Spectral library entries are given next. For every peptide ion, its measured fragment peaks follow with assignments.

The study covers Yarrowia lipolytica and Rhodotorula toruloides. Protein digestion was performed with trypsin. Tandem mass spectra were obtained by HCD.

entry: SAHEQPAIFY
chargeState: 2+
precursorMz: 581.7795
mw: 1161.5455
mz: [120.080, 834.408, 329.149, 949.457, 553.236, 721.324, 182.080, 187.143, 981.473, 806.408, 361.165, 136.075, 215.138, 165.054, 425.177, 417.708, 862.430, 832.391, 919.464, 178.329, 816.398, 733.385, 347.168, 1048.459, 619.343, 395.168, 233.163, 700.306, 814.902, 243.133, 296.135, 543.604, 178.310, 325.647, 442.208, 288.203, 510.216, 283.144, 868.389, 110.071, 579.250, 961.406, 491.241, 749.365, 261.161, 817.379, 573.289, 525.241, 693.343, 650.287, 371.121, 704.303, 803.359, 563.259, 204.135, 201.123, 282.180, 375.187, 531.772, 120.071, 950.982, 211.143, 676.342, 953.484]
intensity: [100, 94, 76, 55, 54, 52, 44, 43, 25, 24, 21, 20, 19, 15, 12, 10, 10, 9, 9, 8, 8, 8, 7, 7, 7, 7, 6, 6, 6, 5, 5, 5, 5, 5, 5, 5, 4, 4, 4, 4, 4, 4, 4, 4, 4, 4, 4, 4, 4, 4, 3, 3, 3, 3, 3, 3, 3, 3, 3, 3, 3, 3, 3, 3]
label: ["Imm-F", "b8", "y2", null, "b5", "b7", "y1", null, "b9", "a8", "b7++", "Imm-Y", null, null, "b4", "b8++", null, null, null, null, "b8-H2O", null, null, null, null, "int(HEQ)", "int(IF-CO)", null, null, null, "b3", null, null, "b6++", null, null, null, null, null, "Imm-H", null, null, "b9++", null, "int(IF)", "b8-NH3", null, "a5", null, "b6", null, "b7-NH3", null, null, null, null, "int(PAI)", null, null, null, null, null, null, "a9"]
Confidence in the match: very high, 99%

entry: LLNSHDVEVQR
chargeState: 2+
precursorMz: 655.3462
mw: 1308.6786
mz: [542.263, 745.385, 1083.519, 598.805, 882.444, 969.475, 199.179, 646.837, 441.725, 630.358, 485.241, 604.290, 227.175, 531.290, 402.245, 178.316, 533.753, 646.345, 537.313, 175.118, 680.335, 110.071, 908.441, 590.293, 533.253, 341.216, 228.134, 565.309, 481.227, 1066.475, 637.822, 1007.504, 956.296, 553.233, 554.311, 303.175, 184.370, 140.770, 130.686]
intensity: [100, 67, 63, 61, 52, 51, 42, 38, 36, 32, 29, 25, 23, 23, 18, 18, 18, 16, 14, 14, 13, 11, 11, 11, 10, 9, 9, 8, 8, 7, 7, 7, 6, 6, 6, 6, 5, 5, 5]
label: ["y9++", "y6", "y9", "y10++", "y7", "y8", "a2", "precursor-NH3++", "y7++", "y5", "y8++", null, "b2", "y4", "y3", null, "y9-NH3++", "precursor-H2O++", "a5", "y1", "b6", "Imm-H", "b8", "y10-NH3++", "y9-H2O++", "b3", "int(LN)", "b5", null, null, null, null, null, null, null, "y2", null, null, null]
Confidence in the match: very high, 99%